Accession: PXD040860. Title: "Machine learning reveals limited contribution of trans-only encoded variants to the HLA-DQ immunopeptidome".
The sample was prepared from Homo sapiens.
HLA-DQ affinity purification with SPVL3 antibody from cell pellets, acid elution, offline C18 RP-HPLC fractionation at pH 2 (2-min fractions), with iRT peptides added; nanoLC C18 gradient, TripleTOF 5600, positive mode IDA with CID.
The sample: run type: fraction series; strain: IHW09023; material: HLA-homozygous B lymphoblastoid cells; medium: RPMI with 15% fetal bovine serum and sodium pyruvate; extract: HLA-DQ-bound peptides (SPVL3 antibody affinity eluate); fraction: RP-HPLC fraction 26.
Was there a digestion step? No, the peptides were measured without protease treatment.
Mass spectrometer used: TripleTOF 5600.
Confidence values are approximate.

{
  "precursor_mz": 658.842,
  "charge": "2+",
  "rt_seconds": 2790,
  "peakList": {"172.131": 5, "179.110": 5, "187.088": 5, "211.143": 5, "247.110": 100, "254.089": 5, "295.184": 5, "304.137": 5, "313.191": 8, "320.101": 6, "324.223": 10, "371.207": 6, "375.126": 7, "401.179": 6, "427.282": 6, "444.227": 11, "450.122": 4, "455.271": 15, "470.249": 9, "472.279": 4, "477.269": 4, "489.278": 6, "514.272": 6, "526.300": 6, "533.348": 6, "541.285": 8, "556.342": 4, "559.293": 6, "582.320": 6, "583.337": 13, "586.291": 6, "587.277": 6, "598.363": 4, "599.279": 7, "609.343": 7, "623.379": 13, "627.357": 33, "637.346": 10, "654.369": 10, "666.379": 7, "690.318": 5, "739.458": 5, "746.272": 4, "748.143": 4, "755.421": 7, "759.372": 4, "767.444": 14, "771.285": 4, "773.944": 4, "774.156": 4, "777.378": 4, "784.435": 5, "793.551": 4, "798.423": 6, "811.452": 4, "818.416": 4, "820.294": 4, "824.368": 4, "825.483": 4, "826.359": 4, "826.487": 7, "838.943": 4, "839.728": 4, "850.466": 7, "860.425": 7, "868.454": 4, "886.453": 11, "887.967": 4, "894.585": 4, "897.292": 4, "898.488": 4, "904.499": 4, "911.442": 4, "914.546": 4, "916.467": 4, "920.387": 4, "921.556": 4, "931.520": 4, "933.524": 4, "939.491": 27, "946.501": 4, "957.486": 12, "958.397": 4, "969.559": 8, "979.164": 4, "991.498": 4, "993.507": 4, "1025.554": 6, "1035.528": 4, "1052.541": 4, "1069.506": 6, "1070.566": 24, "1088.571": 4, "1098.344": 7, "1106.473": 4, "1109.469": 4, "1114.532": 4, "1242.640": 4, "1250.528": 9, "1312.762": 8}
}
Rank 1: MATPLLMQALPM (99%)
Mods: none
Formula: C58H101N13O15S3
Explained intensity: 42%
Bond coverage: 8 of 11
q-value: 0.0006
Order not fixed by the main ion series: M1-T3, P11-M12
Fragment assignments: 247.110 [y2] | 304.137 [b3] | 313.191 [int QAL] | 324.223 [int PLL] | 401.179 [b4] | 444.227 [int LMQA] | 455.271 [int PLLM] | 514.272 [b5] | 559.293 [y5] | 609.343 [b6-H2O] | 627.357 [b6] | 654.369 [int PLLMQA] | 690.318 [y6] | 868.454 [b8-H2O] | 886.453 [b8] | 916.467 [y8] | 939.491 [b9-H2O] | 957.486 [b9] | 1052.541 [b10-H2O] | 1070.566 [b10]